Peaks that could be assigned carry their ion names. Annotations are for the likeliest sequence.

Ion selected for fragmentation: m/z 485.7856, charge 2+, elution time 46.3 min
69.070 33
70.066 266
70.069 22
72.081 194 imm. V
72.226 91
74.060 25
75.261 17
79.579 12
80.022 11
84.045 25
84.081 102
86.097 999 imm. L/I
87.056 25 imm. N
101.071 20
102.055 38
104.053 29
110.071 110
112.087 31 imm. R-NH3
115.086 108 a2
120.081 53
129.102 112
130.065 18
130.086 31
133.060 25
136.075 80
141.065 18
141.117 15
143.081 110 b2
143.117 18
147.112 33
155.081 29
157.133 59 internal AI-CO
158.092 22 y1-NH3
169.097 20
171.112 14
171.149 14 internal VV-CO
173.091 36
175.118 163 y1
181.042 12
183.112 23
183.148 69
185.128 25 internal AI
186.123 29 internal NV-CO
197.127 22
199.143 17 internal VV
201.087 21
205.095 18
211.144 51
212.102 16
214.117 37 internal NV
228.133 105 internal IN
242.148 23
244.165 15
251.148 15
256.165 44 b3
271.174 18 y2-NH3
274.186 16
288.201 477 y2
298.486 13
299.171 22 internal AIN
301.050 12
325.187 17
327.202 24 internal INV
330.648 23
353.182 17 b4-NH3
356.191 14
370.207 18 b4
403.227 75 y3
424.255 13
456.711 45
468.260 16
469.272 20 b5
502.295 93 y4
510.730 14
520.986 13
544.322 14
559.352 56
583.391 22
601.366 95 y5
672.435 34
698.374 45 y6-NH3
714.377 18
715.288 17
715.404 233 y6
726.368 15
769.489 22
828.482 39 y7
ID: AAINVVDLR
Reliability: 99%
Alternatives: nothing close
Mods: none | Mass error: -4.2 ppm | Intensity explained: 61% | Bonds covered: 7 of 8 | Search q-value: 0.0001 | Species: Nitrospira moscoviensis | Neutral mass: 969.557 Da | Residues whose order the peaks leave open: none

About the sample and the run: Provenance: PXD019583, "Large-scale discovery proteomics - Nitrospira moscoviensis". Species: Nitrospira moscoviensis. Experimental condition: run type: fraction series; strain: M-1; genome: NZ_CP011801.1; material: cells; medium: NOB mineral salts medium with nitrite; setting: membrane bioreactor, steady state; extract: soluble protein fraction, high pH reversed-phase fractionated; fraction: high pH fraction 4. Proteolytic enzyme: trypsin. Acquisition was done on Q Exactive.